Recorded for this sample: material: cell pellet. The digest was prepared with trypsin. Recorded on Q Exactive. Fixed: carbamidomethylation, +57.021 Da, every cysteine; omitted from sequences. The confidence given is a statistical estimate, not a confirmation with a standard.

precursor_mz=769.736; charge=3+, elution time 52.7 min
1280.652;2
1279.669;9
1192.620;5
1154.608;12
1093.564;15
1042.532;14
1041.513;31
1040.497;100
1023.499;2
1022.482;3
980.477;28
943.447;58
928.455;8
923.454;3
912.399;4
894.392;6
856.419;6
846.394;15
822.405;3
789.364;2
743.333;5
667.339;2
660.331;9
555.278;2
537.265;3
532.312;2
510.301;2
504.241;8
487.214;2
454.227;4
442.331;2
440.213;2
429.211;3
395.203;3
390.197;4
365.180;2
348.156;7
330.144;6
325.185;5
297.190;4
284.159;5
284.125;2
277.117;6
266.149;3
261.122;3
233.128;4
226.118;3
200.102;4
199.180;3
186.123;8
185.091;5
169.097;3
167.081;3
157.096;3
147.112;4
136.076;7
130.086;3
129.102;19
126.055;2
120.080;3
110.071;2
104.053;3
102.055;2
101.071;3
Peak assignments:
- y1 +K, 147.112
- y4 +GGE, 390.197
- y5 +N, 504.241
- y7 +GV, 660.331
- y8 +E, 789.364
- y9 +G, 846.394
- y10 +P, 943.447
- y11 +P, 1040.497
- b2 +GK, 186.123
- b6, 510.301
- b10, 928.455
- y1-H2O, 129.102
- y1-NH3, 130.086
- y5-NH3, 487.214
- y11-H2O, 1022.482
- b2-NH3, 169.097
- b3-NH3, 266.149
- internal GV, 157.096
- internal PAG, 226.118
- internal PGE, 284.125
- internal KPA, 297.190
- internal PAGV, 325.185
- internal PGEGV, 440.213
- internal PAGVE, 454.227
- internal PPGEGV, 537.265
- internal PAGVET, 555.278
- immonium E, 102.055
- immonium M, 104.053
Best candidate: GKPAGVETGMLILPPGEGVNGGEK, probability 99%
Modifications: none
Elemental formula: C100H167N27O33S
Calculated mass: 2306.1940 Da
Explained intensity: 56%
Backbone bonds with an ion: 11 of 23
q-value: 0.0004
Residues the ladder does not order: G1-K2, P3-V6, E7-M10, G18-V19, G21-E23
Apparently also in the isolation window: YPSVLGTAQVEYGR, 2+, precursor 770.39. Ions: b2 261.122, b3 348.156, y3 395.203, y7 822.405, y8 923.454, y9 980.477, y10 1093.564, y12 1279.669